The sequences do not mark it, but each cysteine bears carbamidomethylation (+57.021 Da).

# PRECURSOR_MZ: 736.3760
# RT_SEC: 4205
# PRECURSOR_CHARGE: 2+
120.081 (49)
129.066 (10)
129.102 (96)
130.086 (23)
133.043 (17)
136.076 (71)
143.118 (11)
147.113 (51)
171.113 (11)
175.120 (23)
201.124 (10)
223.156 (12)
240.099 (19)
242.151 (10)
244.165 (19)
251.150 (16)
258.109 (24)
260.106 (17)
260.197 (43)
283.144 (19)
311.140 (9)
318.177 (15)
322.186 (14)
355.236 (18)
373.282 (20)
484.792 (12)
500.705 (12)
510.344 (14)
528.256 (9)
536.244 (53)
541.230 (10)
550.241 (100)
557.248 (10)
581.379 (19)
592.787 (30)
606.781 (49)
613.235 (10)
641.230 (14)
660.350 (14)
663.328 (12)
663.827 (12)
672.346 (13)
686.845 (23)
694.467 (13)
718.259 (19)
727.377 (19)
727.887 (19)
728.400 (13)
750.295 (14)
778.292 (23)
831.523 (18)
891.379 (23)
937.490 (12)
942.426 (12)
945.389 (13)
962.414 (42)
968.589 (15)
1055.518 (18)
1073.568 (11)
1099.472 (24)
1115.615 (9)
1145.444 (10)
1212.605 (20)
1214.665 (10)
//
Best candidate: VCEDHHIAHLIK (confident)
PTMs: only the fixed ones
Chemical formula: C64H102N20O18S
Monoisotopic mass: 1470.7402 Da
Precursor mass error: -1.8 ppm
Bonds covered: 10 of 11
Specificity: one end was not made by the enzyme
Identified fragments:
| m/z | ion |
|---|---|
| 129.102 | y1-H2O |
| 130.086 | y1-NH3 |
| 133.043 | C(cam) immonium |
| 147.113 | y1 |
| 223.156 | int. HI-CO |
| 251.150 | int. HI |
| 260.106 | b2 |
| 260.197 | y2 |
| 322.186 | int. HIA |
| 373.282 | y3 |
| 484.792 | y8++ |
| 510.344 | y4 |
| 541.230 | b9-H2O++ |
| 550.241 | b9++ |
| 581.379 | y5 |
| 606.781 | b10++ |
| 641.230 | b5 |
| 663.328 | b11++ |
| 663.827 | b11++ 13C |
| 686.845 | y11++ |
| 694.467 | y6 |
| 727.377 | precursor-H2O++ |
| 750.295 | a6 |
| 778.292 | b6 |
| 831.523 | y7 |
| 891.379 | b7 |
| 962.414 | b8 |
| 968.589 | y8 |
| 1099.472 | b9 |

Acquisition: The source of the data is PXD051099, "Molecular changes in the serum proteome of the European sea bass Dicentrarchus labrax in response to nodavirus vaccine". Sample from Dicentrarchus labrax. Recorded for this sample: material: blood serum. Cleaved with trypsin. The peptides were measured on Orbitrap Exploris 480.